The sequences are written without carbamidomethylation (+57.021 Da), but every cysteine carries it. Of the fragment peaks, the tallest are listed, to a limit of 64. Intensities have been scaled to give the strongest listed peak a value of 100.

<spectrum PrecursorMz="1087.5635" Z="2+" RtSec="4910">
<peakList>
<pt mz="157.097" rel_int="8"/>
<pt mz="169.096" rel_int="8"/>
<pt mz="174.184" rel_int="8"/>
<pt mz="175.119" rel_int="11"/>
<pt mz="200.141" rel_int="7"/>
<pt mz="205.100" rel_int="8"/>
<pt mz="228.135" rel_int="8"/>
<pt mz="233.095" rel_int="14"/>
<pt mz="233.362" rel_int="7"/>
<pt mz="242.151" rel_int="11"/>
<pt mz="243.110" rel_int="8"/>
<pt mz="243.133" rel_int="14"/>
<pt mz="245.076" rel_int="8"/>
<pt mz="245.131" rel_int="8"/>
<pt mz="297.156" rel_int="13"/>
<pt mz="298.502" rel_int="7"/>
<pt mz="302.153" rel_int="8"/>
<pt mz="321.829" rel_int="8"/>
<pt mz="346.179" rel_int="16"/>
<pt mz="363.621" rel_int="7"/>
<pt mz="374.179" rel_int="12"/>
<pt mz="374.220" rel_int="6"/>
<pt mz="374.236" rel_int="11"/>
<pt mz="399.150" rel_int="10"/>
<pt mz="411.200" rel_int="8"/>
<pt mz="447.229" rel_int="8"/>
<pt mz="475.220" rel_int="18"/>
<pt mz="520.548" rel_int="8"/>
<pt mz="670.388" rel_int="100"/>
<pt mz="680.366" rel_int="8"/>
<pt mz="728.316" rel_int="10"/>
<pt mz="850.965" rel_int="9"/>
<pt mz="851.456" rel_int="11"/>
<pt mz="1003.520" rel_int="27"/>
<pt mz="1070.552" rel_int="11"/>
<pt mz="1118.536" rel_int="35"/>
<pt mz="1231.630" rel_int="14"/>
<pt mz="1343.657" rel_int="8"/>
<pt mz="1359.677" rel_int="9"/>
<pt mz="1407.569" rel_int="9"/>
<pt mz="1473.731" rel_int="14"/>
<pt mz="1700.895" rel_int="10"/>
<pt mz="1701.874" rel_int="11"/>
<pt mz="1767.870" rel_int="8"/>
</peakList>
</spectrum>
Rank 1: TMLELLNQLDGFEPAQNIK 99%
Elemental formula: C96H156N24O31S
Calculated mass: 2173.1089 Da
Backbone bonds with an ion: 10 of 18
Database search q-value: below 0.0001
Taxon: Phaeodactylum tricornutum
Precursor neutral mass: 2173.112 Da
Order not fixed by the main ion series: T1-M2, G11-E13, P14-Q16, N17-K19
Peak labels: 169.096 -> internal PA, 205.100 -> a2, 228.135 -> internal LN, 233.095 -> b2, 242.151 -> internal QL, 243.110 -> internal NQ, 243.133 -> internal LE, 245.131 -> internal ML, 297.156 -> internal PAQ, 346.179 -> b3, 374.236 -> y3, 411.200 -> internal PAQN, 447.229 -> a4, 475.220 -> b4, 670.388 -> y6, 1003.520 -> y9, 1118.536 -> y10, 1231.630 -> y11, 1359.677 -> y12, 1473.731 -> y13

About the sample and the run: The sample was prepared from Phaeodactylum tricornutum. Protein digestion was performed with trypsin. The mass spectrometer used for acquisition was Q Exactive Plus.